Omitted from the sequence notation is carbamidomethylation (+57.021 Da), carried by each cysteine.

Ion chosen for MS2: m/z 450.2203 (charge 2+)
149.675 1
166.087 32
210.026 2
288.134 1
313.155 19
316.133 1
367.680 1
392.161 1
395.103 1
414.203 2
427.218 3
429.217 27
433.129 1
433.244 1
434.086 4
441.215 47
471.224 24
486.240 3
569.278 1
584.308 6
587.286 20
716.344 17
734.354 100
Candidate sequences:
* SPMIGTFF 0.99
PTMs: none
Monoisotopic mass: 898.4259 Da
Mass error: +0.2 ppm
Backbone bonds with an ion: 5 of 7
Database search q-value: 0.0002
Organism: Staphylococcus aureus
Observed mass: 898.426 Da
Order taken from the database: S1-M3
Fragment annotation:
149.675 1 unassigned
166.087 32 y1
210.026 2 unassigned
288.134 1 a3
313.155 19 y2
316.133 1 b3
367.680 1 unassigned
392.161 1 unassigned
395.103 1 unassigned
414.203 2 y3
427.218 3 unassigned
429.217 27 b4
433.129 1 unassigned
433.244 1 unassigned
434.086 4 unassigned
441.215 47 precursor-H2O(2+)
471.224 24 y4
486.240 3 b5
569.278 1 b6-H2O
584.308 6 y5
587.286 20 b6
716.344 17 b7-H2O
734.354 100 b7

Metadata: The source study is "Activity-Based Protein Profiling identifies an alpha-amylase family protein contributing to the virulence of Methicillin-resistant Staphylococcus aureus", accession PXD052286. The analysed material came from Staphylococcus aureus. Recorded for this sample: strain: USA300 JE2; material: cells; medium: tryptic soy agar with 100 mM MgCl2; time: 24 h growth; extract: streptavidin enrichment of probe-labelled proteins. The proteins underwent trypsin digestion. Data were collected with CID fragmentation on LTQ Orbitrap.